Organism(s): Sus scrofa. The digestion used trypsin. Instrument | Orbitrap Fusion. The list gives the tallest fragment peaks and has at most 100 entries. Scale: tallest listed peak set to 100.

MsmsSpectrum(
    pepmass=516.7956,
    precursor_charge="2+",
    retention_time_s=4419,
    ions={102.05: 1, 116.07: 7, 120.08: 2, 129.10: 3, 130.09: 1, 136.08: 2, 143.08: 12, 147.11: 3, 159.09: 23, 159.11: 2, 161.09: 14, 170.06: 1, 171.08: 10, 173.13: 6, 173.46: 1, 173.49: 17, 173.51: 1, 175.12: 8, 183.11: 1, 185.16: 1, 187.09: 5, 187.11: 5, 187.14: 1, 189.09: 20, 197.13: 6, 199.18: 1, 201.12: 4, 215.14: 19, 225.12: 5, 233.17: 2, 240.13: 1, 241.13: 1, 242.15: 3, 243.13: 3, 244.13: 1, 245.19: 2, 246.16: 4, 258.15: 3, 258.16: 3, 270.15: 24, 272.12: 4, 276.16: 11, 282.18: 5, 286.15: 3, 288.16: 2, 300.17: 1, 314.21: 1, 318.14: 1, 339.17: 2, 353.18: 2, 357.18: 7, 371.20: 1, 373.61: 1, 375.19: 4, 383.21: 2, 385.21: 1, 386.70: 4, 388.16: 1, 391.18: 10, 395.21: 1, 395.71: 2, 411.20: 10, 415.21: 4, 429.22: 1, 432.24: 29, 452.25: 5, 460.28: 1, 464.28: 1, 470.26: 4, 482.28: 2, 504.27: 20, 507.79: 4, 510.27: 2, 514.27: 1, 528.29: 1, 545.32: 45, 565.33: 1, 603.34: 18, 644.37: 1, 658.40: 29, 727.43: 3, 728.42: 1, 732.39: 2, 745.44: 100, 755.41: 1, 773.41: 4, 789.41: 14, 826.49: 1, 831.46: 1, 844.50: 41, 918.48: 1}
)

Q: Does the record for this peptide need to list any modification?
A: None to report.

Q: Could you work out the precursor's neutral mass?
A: 1031.577 Da, i.e. (m/z − 1.00728) × 2.

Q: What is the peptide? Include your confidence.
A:
- STVSLIWAR | 0.99

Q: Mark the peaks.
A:
* 745.44 = y_6+
* 545.32 = y_4+
* 844.50 = y_7+
* 658.40 = y_5+
* 432.24 = y_3+
* 270.15 = b_3-H2O+
* 159.09 = immonium W
* 189.09 = b_2+
* 161.09 = a_2+
* 171.08 = b_2-H2O+
* 175.12 = y_1+
* 357.18 = b_4-H2O+
* 173.13 = int. TV-CO
* 187.11 = int. VS
* 246.16 = y_2+
* 507.79 = parent-H2O++
* 201.12 = int. TV
* 470.26 = b_5-H2O+
* 375.19 = b_4+
* 415.21 = y_3-NH3+
* 727.43 = y_6-H2O+
* 159.11 = int. VS-CO
* 288.16 = b_3+
* 314.21 = int. SLI
* 826.49 = y_7-H2O+
* 528.29 = y_4-NH3+
* 464.28 = y_8-H2O++
* 300.17 = int. IW
* 183.11 = int. TV-H2O

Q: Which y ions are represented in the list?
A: y1, y2, y3, y4, y5, y6 and y7.

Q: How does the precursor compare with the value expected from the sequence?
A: Taking 516.7955 as the calculated m/z, the error equals +0.3 ppm.

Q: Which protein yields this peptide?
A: Titin (A0A480SN35), residues 13979 to 13987; the same sequence is also encoded elsewhere (other genes: 19).

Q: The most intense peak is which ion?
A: Assignment for m/z 745.44: y_6+, i.e. the last 6 residues (SLIWAR), charge 1+.